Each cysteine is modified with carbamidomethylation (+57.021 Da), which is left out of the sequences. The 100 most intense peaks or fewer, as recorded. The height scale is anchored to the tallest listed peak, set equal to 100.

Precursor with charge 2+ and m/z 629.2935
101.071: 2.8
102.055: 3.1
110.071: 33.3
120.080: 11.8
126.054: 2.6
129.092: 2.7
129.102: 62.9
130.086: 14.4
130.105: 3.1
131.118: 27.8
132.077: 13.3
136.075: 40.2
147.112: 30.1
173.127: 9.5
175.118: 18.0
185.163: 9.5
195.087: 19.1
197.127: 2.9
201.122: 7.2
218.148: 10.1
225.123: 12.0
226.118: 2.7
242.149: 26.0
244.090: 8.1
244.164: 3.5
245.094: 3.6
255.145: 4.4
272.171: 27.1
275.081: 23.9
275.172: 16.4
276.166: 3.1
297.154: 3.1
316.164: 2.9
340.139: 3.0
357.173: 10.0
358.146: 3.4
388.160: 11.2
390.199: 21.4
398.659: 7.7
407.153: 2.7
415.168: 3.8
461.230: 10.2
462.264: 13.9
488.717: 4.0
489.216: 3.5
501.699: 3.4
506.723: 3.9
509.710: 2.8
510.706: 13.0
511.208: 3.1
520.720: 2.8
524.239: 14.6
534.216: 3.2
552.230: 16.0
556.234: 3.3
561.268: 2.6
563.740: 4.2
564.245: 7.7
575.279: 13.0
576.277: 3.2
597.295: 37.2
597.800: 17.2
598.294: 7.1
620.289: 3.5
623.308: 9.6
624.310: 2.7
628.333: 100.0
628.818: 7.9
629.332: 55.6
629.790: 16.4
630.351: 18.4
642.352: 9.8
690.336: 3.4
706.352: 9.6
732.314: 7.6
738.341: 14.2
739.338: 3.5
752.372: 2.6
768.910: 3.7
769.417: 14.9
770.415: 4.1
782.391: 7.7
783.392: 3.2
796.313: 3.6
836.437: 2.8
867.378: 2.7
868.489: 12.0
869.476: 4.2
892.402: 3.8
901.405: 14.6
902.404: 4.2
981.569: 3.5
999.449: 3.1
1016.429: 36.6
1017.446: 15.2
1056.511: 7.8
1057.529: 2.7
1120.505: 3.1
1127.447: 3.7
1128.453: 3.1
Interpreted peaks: 147.112 is y1, 218.148 is y2, 275.172 is y3, 390.199 is y4, 461.230 is y5, 575.279 is y6, 738.341 is y7, 901.405 is y8, 1016.429 is y9, 242.149 is b2, 357.173 is b3, 129.102 is y1-H2O, 130.086 is y1-NH3, 201.122 is y2-NH3, 1127.447 is y10-NH3, 563.740 is y10-H2O++, 564.245 is y10-NH3++, 225.123 is b2-NH3, 620.289 is parent-H2O++, 244.090 is internal AN[+0.9840]G, 407.153 is internal QDY, 101.071 is immonium Q, 136.075 is immonium Y, 130.105 is y1-H2O iso1, 576.277 is y6 iso1, 739.338 is y7 iso1, 902.404 is y8 iso1, 1128.453 is y10-NH3 iso1
Shortlist:
* LQDYYNAN[+0.9840]GAK (99%)
Elemental formula: C55H80N14O20
Backbone bonds with an ion: 9 of 10
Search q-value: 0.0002
Protein match: Glucose-6-phosphate isomerase (100115189, A0A7M6UW58)
Species: Nasonia vitripennis
Observed mass: 1256.572 Da
Order not fixed by the main ion series: L1-Q2

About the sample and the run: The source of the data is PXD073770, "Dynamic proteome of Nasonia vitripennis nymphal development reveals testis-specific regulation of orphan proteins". Organism(s): Nasonia vitripennis. The peptides result from digestion with trypsin. Mass spectrometer: Q Exactive HF.